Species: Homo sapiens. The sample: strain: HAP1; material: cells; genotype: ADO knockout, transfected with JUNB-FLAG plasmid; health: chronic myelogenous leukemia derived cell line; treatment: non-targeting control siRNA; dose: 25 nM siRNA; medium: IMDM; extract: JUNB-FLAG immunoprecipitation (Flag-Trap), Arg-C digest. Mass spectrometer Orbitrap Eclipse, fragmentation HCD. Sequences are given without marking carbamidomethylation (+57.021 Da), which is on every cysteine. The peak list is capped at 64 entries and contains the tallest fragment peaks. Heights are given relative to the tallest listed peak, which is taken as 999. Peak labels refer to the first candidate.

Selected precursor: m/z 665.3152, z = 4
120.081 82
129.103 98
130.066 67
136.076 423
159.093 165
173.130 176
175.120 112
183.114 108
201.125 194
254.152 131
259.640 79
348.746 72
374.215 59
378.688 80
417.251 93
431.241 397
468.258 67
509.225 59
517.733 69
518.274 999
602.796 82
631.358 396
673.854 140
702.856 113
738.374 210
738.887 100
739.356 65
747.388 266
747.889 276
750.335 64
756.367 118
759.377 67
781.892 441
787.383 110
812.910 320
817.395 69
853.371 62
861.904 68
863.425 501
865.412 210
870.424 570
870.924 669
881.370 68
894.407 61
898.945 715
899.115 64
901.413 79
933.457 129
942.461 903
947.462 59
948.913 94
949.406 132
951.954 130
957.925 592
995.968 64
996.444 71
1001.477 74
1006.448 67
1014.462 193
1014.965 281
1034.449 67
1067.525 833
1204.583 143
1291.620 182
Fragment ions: 175.120: y1; 374.215: y3; 431.241: y4; 518.274: y5; 259.640: y5^2+; 631.358: y6; 673.854: y12^2+; 747.388: y13^2+; 812.910: y14^2+; 870.424: y15^2+; 951.954: y16^2+; 468.258: b4; 756.367: b7; 378.688: b7^2+; 517.733: b9^2+; 957.925: b16^2+; 1014.462: b17^2+; 738.374: y13-H2O^2+; 861.904: y15-NH3^2+; 509.225: b9-NH3^2+; 948.913: b16-H2O^2+; 949.406: b16-NH3^2+; 173.130: internal LS-CO; 183.114: internal LS-H2O; 201.125: internal LS; 120.081: immonium F; 136.076: immonium Y; 747.889: y13^2+ isotope; 870.924: y15^2+ isotope; 1014.965: b17^2+ isotope
Top candidate: NPKQSNSYDMFMRGEEILSGAQR
Assignment confidence: high, 99%
Chemical formula: C111H176N34O38S2; Monoisotopic mass: 2657.2326 Da; Explained intensity: 55%; Bonds covered: 12 of 22; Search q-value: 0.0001; Measured neutral mass: 2657.232 Da; Residues whose order the peaks leave open: N1-Q4, S5-S7, M12-E16, A21-Q22